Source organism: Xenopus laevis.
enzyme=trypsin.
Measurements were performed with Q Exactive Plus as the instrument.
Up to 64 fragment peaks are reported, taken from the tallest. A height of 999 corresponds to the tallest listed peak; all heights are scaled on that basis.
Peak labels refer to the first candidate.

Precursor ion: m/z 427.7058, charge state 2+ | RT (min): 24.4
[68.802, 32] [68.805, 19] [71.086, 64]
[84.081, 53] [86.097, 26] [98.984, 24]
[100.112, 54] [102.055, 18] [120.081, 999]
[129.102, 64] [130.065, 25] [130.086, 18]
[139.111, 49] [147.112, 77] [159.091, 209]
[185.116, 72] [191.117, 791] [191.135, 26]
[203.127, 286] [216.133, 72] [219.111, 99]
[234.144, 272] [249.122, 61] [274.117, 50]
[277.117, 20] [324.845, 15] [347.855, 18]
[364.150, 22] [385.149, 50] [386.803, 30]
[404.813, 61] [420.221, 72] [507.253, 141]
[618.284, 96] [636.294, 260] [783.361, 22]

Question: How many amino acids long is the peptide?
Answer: Number of residues: 7.

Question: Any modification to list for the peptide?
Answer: Nope.

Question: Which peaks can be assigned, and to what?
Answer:
m/z 147.112: y1
m/z 234.144: y2
m/z 420.221: y3
m/z 507.253: y4
m/z 636.294: y5
m/z 783.361: y6
m/z 219.111: b2
m/z 129.102: y1-H2O
m/z 130.086: y1-NH3
m/z 216.133: y2-H2O
m/z 618.284: y5-H2O
m/z 191.117: a2
m/z 249.122: internal-FE-CO
m/z 274.117: internal-SW
m/z 277.117: internal-FE
m/z 364.150: internal-FES
m/z 84.081: Imm-K-NH3
m/z 102.055: Imm-E
m/z 120.081: Imm-F
m/z 159.091: Imm-W

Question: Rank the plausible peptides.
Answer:
* AFESWSK	0.99